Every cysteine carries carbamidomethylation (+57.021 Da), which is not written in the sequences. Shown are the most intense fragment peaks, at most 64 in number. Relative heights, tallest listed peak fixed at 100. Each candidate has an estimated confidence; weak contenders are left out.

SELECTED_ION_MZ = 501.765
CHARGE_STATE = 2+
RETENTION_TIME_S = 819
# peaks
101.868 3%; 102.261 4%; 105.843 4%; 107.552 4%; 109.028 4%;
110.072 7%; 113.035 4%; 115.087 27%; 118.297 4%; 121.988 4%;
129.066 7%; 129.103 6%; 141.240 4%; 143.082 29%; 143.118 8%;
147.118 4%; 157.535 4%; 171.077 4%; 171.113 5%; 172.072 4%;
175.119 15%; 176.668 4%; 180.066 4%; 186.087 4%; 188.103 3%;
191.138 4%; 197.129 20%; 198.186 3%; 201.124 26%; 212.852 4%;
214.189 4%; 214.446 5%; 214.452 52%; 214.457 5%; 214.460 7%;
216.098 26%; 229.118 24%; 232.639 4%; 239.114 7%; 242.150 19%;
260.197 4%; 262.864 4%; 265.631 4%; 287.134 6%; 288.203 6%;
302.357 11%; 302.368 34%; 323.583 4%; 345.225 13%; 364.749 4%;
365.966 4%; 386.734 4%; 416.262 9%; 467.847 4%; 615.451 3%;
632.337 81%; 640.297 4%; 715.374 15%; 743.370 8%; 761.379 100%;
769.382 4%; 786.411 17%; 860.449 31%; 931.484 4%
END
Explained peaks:
y1+	175.12
y2+	288.20
y3+	345.23
y4+	416.26
y6+	632.34
y7+	761.38
y8+	860.45
y9+	931.48
b2+	143.08
b3+	242.15
y7-H2O+	743.37
b7-H2O+	640.30
a2+	115.09
int. AG	129.07
int. AV-CO	143.12
int. AV	171.11
int. VE-CO	201.12
int. SAG	216.10
int. VE	229.12
Leading candidate: AAVEESAGIR, 99%
Chemical formula: C41H71N13O16; Theoretical neutral mass: 1001.5142 Da; Bonds covered: 8 of 9; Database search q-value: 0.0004; Observed mass: 1001.515 Da; Order not fixed by the main ion series: E5-S6

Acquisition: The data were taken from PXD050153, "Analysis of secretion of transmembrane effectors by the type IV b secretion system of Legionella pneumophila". The sample was sourced from Legionella pneumophila. Enzyme used for proteolysis: trypsin. Acquisition: HCD on Q Exactive.